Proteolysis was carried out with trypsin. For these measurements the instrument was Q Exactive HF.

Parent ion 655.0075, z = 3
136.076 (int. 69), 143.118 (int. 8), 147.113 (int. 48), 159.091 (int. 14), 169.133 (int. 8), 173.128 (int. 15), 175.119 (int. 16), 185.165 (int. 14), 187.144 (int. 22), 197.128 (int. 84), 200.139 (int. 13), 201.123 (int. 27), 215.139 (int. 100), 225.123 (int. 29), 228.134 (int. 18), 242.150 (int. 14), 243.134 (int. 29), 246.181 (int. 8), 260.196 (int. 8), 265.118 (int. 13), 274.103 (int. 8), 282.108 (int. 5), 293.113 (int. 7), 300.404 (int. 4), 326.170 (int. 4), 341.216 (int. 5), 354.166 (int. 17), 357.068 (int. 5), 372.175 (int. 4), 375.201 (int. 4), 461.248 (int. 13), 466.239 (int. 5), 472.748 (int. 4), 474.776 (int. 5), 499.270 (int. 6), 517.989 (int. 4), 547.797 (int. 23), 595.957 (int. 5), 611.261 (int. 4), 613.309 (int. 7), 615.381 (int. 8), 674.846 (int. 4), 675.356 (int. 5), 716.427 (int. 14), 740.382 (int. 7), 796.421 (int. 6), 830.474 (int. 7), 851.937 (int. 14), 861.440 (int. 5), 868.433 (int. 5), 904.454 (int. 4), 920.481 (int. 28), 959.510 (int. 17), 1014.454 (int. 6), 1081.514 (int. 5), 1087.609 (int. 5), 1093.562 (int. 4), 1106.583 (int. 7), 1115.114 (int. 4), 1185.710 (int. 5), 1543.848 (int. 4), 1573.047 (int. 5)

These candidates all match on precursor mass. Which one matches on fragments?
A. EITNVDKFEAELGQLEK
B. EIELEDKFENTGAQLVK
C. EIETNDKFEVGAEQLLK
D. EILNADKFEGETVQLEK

B: EIELEDKFENTGAQLVK. The b and y ion matches total 2 for A, 11 for B, 6 for C and 3 for D.

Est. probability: 99%
What each peak is: y1 at 147.11, a2 at 215.14, b2-H2O at 225.12, b2 at 243.13, y2 at 246.18, internal QLV at 341.22, b3-H2O at 354.17, b3 at 372.18, y6 at 615.38, y12 2+ at 675.36, y7 at 716.43, y14 2+ at 796.42, y8 at 830.47, y15-H2O 2+ at 851.94, y9 at 959.51, y10 at 1106.58